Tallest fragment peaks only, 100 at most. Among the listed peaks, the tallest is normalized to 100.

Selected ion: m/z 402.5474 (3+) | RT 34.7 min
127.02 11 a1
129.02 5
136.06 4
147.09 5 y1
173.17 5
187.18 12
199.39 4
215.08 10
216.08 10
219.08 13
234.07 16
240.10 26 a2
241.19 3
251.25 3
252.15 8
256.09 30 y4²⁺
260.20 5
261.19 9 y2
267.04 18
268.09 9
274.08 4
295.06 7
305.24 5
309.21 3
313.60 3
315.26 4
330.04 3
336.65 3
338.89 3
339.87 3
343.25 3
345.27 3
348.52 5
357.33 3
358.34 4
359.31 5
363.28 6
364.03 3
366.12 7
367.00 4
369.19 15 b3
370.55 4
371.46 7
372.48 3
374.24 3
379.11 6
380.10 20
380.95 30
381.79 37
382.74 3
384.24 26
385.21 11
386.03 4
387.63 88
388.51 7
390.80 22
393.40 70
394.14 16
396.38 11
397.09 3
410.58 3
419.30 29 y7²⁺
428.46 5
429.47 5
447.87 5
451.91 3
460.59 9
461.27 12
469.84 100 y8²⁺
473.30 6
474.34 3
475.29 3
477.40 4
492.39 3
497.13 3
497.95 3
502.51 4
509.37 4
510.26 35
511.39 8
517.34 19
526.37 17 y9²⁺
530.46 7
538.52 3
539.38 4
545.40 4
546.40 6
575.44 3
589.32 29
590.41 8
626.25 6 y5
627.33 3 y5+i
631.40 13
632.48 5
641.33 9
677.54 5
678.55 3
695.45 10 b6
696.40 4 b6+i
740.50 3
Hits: {"[Carbamidomethyl]-PLTPNDIHNK": "fairly high"}
Theoretical neutral mass: 1204.6200 Da; Precursor mass error: +0.3 ppm; Explained intensity: 24%; From protein: Septum site-determining protein DivIVA (divIVA, P71021); Neutral mass: 1204.620 Da; Stretches of unproven order: P4-N5, I7-H8

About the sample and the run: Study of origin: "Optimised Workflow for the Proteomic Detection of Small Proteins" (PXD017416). Origin (species): Bacillus subtilis subsp. subtilis str. 168. Experimental condition: strain: 168 trp+; material: cells; extract: Lys-C digest; method: LTQ Orbitrap Elite, CID. The spectra were recorded with CID fragmentation. MS2 resolution: low (0.5 m/z tolerance).